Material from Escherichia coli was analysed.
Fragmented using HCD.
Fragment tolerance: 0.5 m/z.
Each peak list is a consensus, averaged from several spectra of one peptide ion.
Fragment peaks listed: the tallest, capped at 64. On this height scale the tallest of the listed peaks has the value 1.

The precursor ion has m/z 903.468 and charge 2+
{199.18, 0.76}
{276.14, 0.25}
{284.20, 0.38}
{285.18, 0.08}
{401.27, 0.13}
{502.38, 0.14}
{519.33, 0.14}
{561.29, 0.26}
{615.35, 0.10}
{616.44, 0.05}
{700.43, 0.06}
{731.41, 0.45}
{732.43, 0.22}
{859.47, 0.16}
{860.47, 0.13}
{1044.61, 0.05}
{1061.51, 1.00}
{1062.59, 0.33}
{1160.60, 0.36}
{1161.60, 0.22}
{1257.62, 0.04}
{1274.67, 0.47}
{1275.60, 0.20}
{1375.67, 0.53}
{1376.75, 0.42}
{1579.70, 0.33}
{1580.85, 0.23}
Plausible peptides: {"LIGFTNVDSQGIEGVEK": "99%"}
Modified residues: none; Source protein: Peptidoglycan D,D-transpeptidase FtsI (ftsI, P0AD68); Order taken from the database: G11-I12, E13-V15, E16-K17
What each peak is:
{199.18, 0.76} (a2)
{276.14, 0.25} (y2)
{284.20, 0.38} (b3)
{285.18, 0.08} (?)
{401.27, 0.13} (?)
{502.38, 0.14} (?)
{519.33, 0.14} (?)
{561.29, 0.26} (y5)
{615.35, 0.10} (?)
{616.44, 0.05} (?)
{700.43, 0.06} (?)
{731.41, 0.45} (y7)
{732.43, 0.22} (y7 isotope)
{859.47, 0.16} (y8)
{860.47, 0.13} (b8)
{1044.61, 0.05} (y10-NH3)
{1061.51, 1.00} (y10)
{1062.59, 0.33} (y10 isotope)
{1160.60, 0.36} (y11)
{1161.60, 0.22} (y11 isotope)
{1257.62, 0.04} (y12-NH3)
{1274.67, 0.47} (y12)
{1275.60, 0.20} (y12 isotope)
{1375.67, 0.53} (y13)
{1376.75, 0.42} (y13 isotope)
{1579.70, 0.33} (y15)
{1580.85, 0.23} (y15 isotope)